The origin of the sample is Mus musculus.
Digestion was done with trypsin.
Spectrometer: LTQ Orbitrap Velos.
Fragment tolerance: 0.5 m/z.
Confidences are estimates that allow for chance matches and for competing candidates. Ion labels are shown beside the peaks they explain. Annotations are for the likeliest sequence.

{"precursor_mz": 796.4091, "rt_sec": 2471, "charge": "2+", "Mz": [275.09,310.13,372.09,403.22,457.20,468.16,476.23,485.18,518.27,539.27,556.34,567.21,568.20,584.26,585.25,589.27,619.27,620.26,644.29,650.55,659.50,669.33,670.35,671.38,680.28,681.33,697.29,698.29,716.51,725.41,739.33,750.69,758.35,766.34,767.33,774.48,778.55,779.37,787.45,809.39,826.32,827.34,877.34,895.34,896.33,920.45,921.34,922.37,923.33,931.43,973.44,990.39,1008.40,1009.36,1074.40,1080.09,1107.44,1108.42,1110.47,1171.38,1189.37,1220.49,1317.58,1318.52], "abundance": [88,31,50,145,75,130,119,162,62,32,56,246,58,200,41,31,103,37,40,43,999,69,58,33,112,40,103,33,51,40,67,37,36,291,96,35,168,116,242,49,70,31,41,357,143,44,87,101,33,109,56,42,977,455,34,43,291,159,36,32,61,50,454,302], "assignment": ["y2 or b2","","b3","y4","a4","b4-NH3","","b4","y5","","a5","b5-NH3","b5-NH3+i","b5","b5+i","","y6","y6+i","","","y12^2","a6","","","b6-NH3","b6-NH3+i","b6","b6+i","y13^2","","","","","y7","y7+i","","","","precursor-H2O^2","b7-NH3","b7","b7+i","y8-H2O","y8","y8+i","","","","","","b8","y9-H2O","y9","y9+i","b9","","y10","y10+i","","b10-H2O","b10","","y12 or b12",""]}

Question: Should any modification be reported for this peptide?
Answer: Yes, modified as follows: carbamidomethylation on C1.

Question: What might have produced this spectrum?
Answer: C[Carbamidomethyl]NPLVLEFTDAGKK
Estimated probability: 99%